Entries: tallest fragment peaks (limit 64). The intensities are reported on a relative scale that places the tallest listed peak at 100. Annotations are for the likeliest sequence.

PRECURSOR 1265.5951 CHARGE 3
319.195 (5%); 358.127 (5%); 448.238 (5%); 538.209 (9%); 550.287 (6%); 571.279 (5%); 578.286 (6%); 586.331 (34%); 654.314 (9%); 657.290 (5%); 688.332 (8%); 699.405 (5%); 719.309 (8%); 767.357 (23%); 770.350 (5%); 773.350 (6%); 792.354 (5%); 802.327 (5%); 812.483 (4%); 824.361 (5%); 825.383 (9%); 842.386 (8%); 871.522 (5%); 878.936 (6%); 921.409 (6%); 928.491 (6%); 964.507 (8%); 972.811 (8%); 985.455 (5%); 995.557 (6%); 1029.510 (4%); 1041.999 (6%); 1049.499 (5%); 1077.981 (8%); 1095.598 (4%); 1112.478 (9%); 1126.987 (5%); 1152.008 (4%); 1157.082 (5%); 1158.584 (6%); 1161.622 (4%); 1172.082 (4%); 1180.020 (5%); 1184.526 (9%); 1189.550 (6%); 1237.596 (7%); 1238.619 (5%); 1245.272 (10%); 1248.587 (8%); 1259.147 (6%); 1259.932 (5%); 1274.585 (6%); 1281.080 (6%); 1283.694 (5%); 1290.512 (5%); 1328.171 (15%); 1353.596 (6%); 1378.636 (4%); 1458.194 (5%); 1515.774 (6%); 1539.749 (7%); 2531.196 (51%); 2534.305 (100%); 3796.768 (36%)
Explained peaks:
mz,ion
319.195,y3
448.238,y4
767.357,y7
964.507,y18 2+
1157.082,y22 2+
538.209,b5-NH3
802.327,b7-NH3
1259.932,precursor-NH3 3+
Ranked matches:
#1 EDNPVYTTTM[+15.9949]TGGVQGAESQSTLTAFVLIAM[+15.9949]TEATK (60%)
Neutral mass: 3793.763 Da

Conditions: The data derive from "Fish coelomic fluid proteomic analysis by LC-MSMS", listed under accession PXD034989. Proteins were proteolysed with trypsin. MS used: timsTOF Pro.